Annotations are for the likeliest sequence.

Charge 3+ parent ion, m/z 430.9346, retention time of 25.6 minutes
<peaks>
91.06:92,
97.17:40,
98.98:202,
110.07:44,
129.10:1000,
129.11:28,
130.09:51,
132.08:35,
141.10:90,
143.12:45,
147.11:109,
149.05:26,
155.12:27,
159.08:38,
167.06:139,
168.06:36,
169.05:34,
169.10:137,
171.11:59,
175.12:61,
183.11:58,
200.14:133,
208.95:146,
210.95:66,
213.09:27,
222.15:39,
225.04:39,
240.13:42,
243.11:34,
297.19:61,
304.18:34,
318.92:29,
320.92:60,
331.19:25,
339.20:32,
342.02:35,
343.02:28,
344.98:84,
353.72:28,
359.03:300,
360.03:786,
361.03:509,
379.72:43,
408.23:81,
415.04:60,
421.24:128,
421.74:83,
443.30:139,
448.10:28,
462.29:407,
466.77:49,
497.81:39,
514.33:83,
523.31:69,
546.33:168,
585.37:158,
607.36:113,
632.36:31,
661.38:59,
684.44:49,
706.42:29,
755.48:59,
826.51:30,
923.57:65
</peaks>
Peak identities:
- y1, 147.11
- y4, 443.30
- y4(2+), 222.15
- y5, 514.33
- y6, 585.37
- y7, 684.44
- y8, 755.48
- y9, 826.51
- y10, 923.57
- y10(2+), 462.29
- y11(2+), 497.81
- y12(2+), 546.33
- b2, 200.14
- b3, 297.19
- b7, 607.36
- b7(2+), 304.18
- b8, 706.42
- b8(2+), 353.72
- y1-18, 129.10
- y1-17, 130.09
- b2-17, 183.11
- internal APA, 240.13
- internal PAAV, 339.20
- internal PAPAA, 408.23
First choice: AKPAPAAVAAPAKK
Posterior probability: 99%
Not ruled out: nothing close
Modified residues: none
Theoretical neutral mass: 1289.7820 Da
Error: +0.0 ppm
Explained intensity: 44%
Residues the ladder does not order: A1-K2, P11-K13

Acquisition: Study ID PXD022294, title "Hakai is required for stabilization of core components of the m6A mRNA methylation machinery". Sample: Drosophila melanogaster. Experimental condition: strain: S2R+; material: cells; genotype: control knockdown (lacZ dsRNA). Cleavage enzyme: trypsin. Fragment spectra were generated by HCD and measured on Q Exactive Plus.